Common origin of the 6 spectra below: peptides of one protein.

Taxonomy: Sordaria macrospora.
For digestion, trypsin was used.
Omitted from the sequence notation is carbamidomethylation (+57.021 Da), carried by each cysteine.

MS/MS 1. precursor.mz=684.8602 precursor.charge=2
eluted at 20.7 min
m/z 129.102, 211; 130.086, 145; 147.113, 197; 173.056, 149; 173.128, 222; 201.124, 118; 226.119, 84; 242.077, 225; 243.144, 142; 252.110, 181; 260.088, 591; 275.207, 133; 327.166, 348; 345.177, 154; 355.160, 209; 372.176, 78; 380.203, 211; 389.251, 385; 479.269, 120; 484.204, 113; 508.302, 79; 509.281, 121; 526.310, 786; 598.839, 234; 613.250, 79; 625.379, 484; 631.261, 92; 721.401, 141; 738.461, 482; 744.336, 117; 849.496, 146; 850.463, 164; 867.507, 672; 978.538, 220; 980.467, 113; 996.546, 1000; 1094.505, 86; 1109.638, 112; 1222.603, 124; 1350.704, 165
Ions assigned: y1 = 147.113, y2 = 275.207, y3 = 389.251, y4 = 526.310, y5 = 625.379, y6 = 738.461, y7 = 867.507, y8 = 996.546, y9 = 1109.638, y10++ = 598.839, b2 = 173.056, b3 = 260.088, b6 = 631.261, b7 = 744.336, b9 = 980.467, b10 = 1094.505, b11 = 1222.603, y1-H2O = 129.102, y1-NH3 = 130.086, y4-H2O = 508.302, y4-NH3 = 509.281, y7-H2O = 849.496, y8-H2O = 978.538, b3-H2O = 242.077, b4-H2O = 355.160, b5-H2O = 484.204, b6-H2O = 613.250, int. SL-CO = 173.128, int. SL = 201.124, int. NK = 243.144, int. HN = 252.110, int. LEE = 372.176, int. HNK = 380.203, int. VHNK = 479.269
First choice: GDSLEELVHNKK
Confidence: confident, 99%

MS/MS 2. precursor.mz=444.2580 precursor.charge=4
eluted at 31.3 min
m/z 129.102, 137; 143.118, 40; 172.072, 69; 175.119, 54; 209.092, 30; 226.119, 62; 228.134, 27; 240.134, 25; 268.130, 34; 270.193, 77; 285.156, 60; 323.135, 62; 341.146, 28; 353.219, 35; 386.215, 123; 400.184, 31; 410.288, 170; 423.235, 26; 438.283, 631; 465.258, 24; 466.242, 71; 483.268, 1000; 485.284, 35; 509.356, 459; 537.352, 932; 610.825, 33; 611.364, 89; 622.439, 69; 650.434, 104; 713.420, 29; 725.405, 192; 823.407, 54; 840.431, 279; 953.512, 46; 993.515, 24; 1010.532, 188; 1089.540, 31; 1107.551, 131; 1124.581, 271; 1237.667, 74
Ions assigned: y1 = 175.119, y3 = 386.215, y4 = 483.268, y5 = 611.364, y6 = 725.405, y7 = 840.431, y8 = 953.512, y9 = 1010.532, y10 = 1124.581, y11 = 1237.667, b2 = 270.193, b4 = 438.283, b5 = 537.352, b6 = 650.434, y4-H2O = 465.258, y4-NH3 = 466.242, y7-NH3 = 823.407, y9-NH3 = 993.515, y10-NH3 = 1107.551, y11-NH3++ = 610.825, a4 = 410.288, a5 = 509.356, a6 = 622.439, int. NG = 172.072, int. IN = 228.134, int. ING = 285.156, int. NGLD = 400.184
First choice: RIPAVINGLDNKPPNR
Confidence: confident, 99%

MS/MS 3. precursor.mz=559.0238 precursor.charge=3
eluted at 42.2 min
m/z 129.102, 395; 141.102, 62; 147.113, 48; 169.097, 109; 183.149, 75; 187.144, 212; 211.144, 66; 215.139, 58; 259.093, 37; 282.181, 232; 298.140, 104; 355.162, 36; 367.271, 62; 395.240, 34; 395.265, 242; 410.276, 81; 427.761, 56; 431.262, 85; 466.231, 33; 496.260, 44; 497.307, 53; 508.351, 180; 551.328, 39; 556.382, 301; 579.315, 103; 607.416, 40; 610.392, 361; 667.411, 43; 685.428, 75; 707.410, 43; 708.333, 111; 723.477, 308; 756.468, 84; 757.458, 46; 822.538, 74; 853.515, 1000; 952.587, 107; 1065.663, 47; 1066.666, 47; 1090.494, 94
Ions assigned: y1 = 147.113, y5 = 556.382, y6 = 685.428, y7 = 756.468, y8 = 853.515, y9 = 952.587, y10 = 1065.663, b5 = 497.307, b6 = 610.392, b7 = 723.477, b8 = 822.538, y1-H2O = 129.102, y6-H2O = 667.411, b11-H2O++ = 551.328, int. PA-CO = 141.102, int. PA = 169.097, int. PI-CO = 183.149, int. PI = 211.144, int. PIA = 282.181, int. PAE = 298.140, int. PIAI = 395.265, int. KPIA = 410.276, int. PAEPA = 466.231, int. PIAII = 508.351, int. PAEPAL = 579.315, int. PIAIIV = 607.416, y10 isotope = 1066.666
First choice: SKPIAIIVPAEPALKK
Confidence: confident, 99%

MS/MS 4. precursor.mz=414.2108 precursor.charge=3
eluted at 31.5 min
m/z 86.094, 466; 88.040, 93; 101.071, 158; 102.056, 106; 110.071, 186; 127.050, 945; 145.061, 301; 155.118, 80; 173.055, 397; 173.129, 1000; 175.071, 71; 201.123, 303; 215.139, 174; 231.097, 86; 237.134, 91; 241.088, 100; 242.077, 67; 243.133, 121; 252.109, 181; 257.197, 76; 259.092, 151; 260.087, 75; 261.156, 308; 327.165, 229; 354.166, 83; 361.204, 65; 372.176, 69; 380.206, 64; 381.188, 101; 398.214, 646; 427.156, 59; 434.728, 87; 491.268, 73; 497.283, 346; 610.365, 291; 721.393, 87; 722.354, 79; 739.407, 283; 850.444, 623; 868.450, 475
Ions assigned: y2 = 261.156, y3 = 398.214, y4 = 497.283, y5 = 610.365, y6 = 739.407, y7 = 868.450, y7++ = 434.728, y8++ = 491.268, b2 = 173.055, b3 = 260.087, y3-H2O = 380.206, y3-NH3 = 381.188, y6-H2O = 721.393, y6-H2O++ = 361.204, y7-H2O = 850.444, b3-H2O = 242.077, a2 = 145.061, int. SL-CO = 173.129, int. SL = 201.123, int. LE-CO = 215.139, int. EE-CO = 231.097, int. VH = 237.134, int. LE = 243.133, int. HN = 252.109, int. EE = 259.092, int. LEE-H2O = 354.166, int. LEE = 372.176, immonium L/I = 86.094, immonium D = 88.040, immonium E = 102.056, immonium H = 110.071
First choice: GDSLEELVHNK
Confidence: confident, 99%

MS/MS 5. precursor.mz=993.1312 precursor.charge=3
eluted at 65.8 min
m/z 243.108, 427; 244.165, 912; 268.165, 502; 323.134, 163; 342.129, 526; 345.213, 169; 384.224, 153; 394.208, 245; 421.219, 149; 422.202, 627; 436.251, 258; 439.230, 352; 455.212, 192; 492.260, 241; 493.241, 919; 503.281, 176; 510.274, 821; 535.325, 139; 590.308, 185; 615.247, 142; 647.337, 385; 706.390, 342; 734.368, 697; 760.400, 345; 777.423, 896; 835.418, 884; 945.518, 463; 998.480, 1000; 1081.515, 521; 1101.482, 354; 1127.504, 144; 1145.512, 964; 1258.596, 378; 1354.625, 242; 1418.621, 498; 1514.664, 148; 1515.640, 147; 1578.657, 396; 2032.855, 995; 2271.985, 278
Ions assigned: y2 = 244.165, y3 = 345.213, y5 = 503.281, y6 = 590.308, y7 = 647.337, y8 = 734.368, y9 = 835.418, y10 = 998.480, y11 = 1145.512, y12 = 1258.596, y13 = 1418.621, y14 = 1578.657, y18 = 2032.855, y21 = 2271.985, b2 = 243.108, b4 = 439.230, b7 = 706.390, b8 = 777.423, b10 = 945.518, y4-H2O = 384.224, y11-CH4SO = 1081.515, y11-H2O = 1127.504, y13-CH4SO = 1354.625, y14-CH4SO = 1514.664, b3-NH3 = 323.134, b4-H2O = 421.219, b4-NH3 = 422.202, b5-H2O = 492.260, b5-NH3 = 493.241, b8-NH3 = 760.400, int. PVA = 268.165, int. PED = 342.129, int. PVAPA = 436.251, int. PEDL = 455.212, int. PVAPVA = 535.325, int. PEDLC = 615.247
First choice: QNPVAPVAPAPEDLCCIM(ox)YTSGSTGTPK
Confidence: confident, 99%

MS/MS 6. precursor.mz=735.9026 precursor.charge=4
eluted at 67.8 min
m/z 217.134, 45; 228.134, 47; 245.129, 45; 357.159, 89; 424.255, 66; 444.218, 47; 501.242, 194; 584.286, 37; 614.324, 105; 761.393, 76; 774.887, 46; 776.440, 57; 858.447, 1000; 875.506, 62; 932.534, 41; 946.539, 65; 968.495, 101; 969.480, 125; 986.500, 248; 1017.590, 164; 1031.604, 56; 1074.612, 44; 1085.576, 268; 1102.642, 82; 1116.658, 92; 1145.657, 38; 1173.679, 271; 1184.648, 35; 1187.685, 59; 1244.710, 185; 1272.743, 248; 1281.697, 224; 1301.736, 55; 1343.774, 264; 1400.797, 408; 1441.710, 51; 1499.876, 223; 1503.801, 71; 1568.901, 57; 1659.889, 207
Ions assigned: y4 = 444.218, y5 = 501.242, y6 = 614.324, y7 = 761.393, y8 = 858.447, y9 = 986.500, y10 = 1085.576, y11 = 1184.648, y12 = 1281.697, y13 = 1441.710, b9 = 932.534, b10 = 1031.604, b11 = 1102.642, b12 = 1173.679, b13 = 1272.743, b14 = 1343.774, b15 = 1400.797, b16 = 1499.876, b17 = 1659.889, b23+++ = 776.440, y9-H2O = 968.495, y9-NH3 = 969.480, int. PF-CO = 217.134, int. VQ = 228.134, int. PF = 245.129, int. VCP = 357.159, int. PVVQ = 424.255
First choice: GVPLKHSNVVAAVAGVCPVVQPFIGPGDR
Confidence: confident, 99%

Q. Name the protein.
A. AMP-dependent synthetase/ligase domain-containing protein (SMACR_01764, A0A8S9A0U6).

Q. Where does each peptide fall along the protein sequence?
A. RIPAVINGLDNKPPNR (36-51), QNPVAPVAPAPEDLCCIMYTSGSTGTPK (258-285), GVPLKHSNVVAAVAGVCPVVQPFIGPGDR (286-314), SKPIAIIVPAEPALKK (603-618), GDSLEELVHNK (627-637), GDSLEELVHNKK (627-638).

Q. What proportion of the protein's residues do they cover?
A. 101 out of 706 residues (14%).